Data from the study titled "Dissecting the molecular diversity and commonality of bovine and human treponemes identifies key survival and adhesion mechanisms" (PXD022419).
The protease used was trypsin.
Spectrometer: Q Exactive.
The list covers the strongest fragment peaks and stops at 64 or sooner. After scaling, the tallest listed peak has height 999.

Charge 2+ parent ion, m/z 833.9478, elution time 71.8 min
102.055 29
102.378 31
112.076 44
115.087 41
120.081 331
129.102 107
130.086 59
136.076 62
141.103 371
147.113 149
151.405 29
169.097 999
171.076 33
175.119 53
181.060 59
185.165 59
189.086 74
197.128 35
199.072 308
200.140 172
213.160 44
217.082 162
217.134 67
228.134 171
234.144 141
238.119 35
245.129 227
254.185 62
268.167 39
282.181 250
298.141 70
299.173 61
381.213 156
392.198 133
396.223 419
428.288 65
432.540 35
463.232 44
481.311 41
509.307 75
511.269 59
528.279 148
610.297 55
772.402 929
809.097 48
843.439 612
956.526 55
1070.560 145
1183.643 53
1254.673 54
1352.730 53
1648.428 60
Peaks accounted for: 147.113 [y1], 234.144 [y2], 381.213 [y3], 528.279 [y4], 772.402 [y6], 843.439 [y7], 956.526 [y8], 1070.560 [y9], 1183.643 [y10], 1254.673 [y11], 217.082 [b2], 129.102 [y1-H2O], 130.086 [y1-NH3], 199.072 [b2-H2O], 298.141 [b3-H2O], 102.055 [a1], 189.086 [a2], 141.103 [int(PA-CO)], 169.097 [int(PA)], 197.128 [int(VP)], 200.140 [int(IN-CO)], 217.134 [int(PF-CO)], 228.134 [int(IN)], 245.129 [int(PF)], 268.167 [int(VPA)], 282.181 [int(PAI)], 299.173 [int(AIN)], 392.198 [int(PFF)], 396.223 [int(PAIN)], 463.232 [int(APFF)], 509.307 [int(PAINI)], 120.081 [immonium F]
Assignment: ESVPAINIAPFFFSK (confidence 99%)
Modifications: none; Chemical formula: C81H119N17O21; Monoisotopic mass: 1665.8766 Da; Explained intensity: 87%; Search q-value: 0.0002; Protein: DUF1858 domain-containing protein (TPE_2466, S5ZWX6); Observed mass: 1665.881 Da